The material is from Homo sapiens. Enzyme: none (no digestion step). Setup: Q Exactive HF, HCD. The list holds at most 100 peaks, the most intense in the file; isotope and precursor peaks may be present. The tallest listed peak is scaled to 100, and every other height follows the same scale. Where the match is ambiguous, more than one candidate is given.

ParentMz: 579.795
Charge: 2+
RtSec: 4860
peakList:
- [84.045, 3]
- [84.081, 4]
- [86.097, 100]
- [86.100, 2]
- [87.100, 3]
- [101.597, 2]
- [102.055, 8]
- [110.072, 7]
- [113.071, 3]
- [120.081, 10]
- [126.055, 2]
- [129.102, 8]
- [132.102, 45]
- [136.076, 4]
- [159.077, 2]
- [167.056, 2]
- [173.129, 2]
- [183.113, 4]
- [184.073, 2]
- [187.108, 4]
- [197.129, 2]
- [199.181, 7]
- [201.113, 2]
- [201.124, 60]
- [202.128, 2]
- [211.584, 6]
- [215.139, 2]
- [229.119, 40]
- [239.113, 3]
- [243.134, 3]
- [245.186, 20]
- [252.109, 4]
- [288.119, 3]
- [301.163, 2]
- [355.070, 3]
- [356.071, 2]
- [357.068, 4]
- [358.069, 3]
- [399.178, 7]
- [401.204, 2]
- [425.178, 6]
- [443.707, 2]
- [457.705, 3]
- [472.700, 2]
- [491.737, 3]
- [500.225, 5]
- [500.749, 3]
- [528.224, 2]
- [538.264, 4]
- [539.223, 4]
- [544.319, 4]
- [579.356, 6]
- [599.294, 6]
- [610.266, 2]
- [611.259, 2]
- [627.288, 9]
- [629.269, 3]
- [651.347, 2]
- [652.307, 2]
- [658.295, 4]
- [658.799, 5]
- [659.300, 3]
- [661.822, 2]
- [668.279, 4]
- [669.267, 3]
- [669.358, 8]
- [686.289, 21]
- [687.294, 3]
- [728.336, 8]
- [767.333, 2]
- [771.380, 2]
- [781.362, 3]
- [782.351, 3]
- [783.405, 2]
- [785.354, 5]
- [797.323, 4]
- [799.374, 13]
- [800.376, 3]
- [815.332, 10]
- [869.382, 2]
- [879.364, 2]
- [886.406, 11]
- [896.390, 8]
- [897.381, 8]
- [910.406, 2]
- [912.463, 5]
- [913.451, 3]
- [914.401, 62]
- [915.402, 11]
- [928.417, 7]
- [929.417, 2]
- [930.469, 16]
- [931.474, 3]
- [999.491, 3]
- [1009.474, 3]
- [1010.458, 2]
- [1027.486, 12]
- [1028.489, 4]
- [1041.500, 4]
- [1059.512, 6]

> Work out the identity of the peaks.
132.102 (y1 +L), 245.186 (y2 +L), 669.358 (y6), 783.405 (y7 +N), 930.469 (y8 +F), 1059.512 (y9 +E), 229.119 (b2 +VE), 627.288 (b5 +FNH), 728.336 (b6 +T), 785.354 (b7 +G), 914.401 (b8 +E), 457.705 (b8++), 1027.486 (b9 +L), 651.347 (y6-H2O), 912.463 (y8-H2O), 913.451 (y8-NH3), 1041.500 (y9-H2O), 610.266 (b5-NH3), 896.390 (b8-H2O), 897.381 (b8-NH3), 1009.474 (b9-H2O), 1010.458 (b9-NH3), 201.124 (a2), 599.294 (a5), 886.406 (a8), 999.491 (a9), 159.077 (int TG), 215.139 (int EL-CO), 239.113 (int HT), 243.134 (int EL), 252.109 (int NH), 288.119 (int TGE), 399.178 (int FNH), 401.204 (int TGEL), 425.178 (int HTGE), 500.225 (int FNHT), 528.224 (int EFNH), 84.045 (immonium E-H2O), 86.097 (immonium L/I), 102.055 (immonium E), 110.072 (immonium H), 120.081 (immonium F), 87.100 (immonium L/I isotope), 202.128 (a2 isotope), 915.402 (b8 isotope), 931.474 (y8 isotope), 1028.489 (b9 isotope)

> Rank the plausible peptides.
VEFNHTGELL
Estimated confidence: firm, 99%
Alternatives: none

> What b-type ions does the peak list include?
b2, b5, b6, b7, b8 and b9.